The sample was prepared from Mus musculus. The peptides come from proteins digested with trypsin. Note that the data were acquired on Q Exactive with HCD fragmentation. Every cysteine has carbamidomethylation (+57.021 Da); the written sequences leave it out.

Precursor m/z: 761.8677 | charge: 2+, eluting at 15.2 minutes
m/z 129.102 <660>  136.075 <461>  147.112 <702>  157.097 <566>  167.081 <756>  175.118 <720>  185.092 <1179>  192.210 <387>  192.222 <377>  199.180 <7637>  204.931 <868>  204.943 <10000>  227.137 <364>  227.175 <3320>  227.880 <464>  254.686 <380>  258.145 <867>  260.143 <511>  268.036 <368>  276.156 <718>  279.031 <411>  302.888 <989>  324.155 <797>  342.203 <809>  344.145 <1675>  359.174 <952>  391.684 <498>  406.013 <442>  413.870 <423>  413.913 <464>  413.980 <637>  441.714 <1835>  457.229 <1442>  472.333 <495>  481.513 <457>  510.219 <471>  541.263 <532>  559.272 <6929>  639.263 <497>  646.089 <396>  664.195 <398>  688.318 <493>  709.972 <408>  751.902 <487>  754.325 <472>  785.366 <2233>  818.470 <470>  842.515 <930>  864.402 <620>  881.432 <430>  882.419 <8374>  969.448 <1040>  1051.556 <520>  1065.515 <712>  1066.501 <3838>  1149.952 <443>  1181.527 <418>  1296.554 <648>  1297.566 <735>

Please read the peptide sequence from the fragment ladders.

The precursor sits at m/z 761.8677 with charge 2+, so the neutral mass is 1521.721 Da.

y series (read from the C-terminus; start 19.018, water plus a proton):
y1 147.112: +128.094 = K
y2 276.156: +129.044 = E
y ion 559.272: +283.116 = a gap that may be P + W (this step gives no order)
y ion 688.318: +129.046 = tentatively E
y ion 785.366: +97.048 = P
y ion 882.419: +97.053 = P
y ion 969.448: +87.029 = S
y ion 1066.501: +97.053 = P
y ion 1181.527: +115.026 = D
y ion 1296.554: +115.027 = D
From the last y ion to the whole peptide (MH+): 226.17 = tentatively L/I + L/I

The b ions, taken from the N-terminus, build up from a proton (1.007):
b2 227.175: +226.168 = tentatively L/I + L/I
b3 342.203: +115.028 = D
b4 457.229: +115.026 = D

From these steps alone: [gap 226.168]DDPSPP[gap 129.046][gap 283.116]EK.

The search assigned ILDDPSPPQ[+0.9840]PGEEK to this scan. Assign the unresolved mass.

IL accounts for the 226.168 gap (calc. 226.168).
Q[+0.9840] accounts for the 129.046 gap (calc. 129.043).
PGE accounts for the 283.116 gap (calc. 283.117).
Whole peptide: calculated 1521.720 Da, measured 1521.721.

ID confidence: 0.99
Marked peaks: y1 (147.11), y2 (276.16), y5 (559.27), y6 (688.32), y7 (785.37), y8 (882.42), y8(2+) (441.71), y9 (969.45), y10 (1066.50), y11 (1181.53), y12 (1296.55), b2 (227.18), b3 (342.20), b4 (457.23), y1-H2O (129.10), y2-H2O (258.15), y5-H2O (541.26), y8-H2O (864.40), a2 (199.18), internal PS-CO (157.10), internal PS-H2O (167.08), internal PS (185.09), internal PPQ[+0.9840] (324.16), internal LDD (344.15), internal PQ[+0.9840]PGE (510.22), internal PQ[+0.9840]PGEE (639.26), y12+i (1297.57)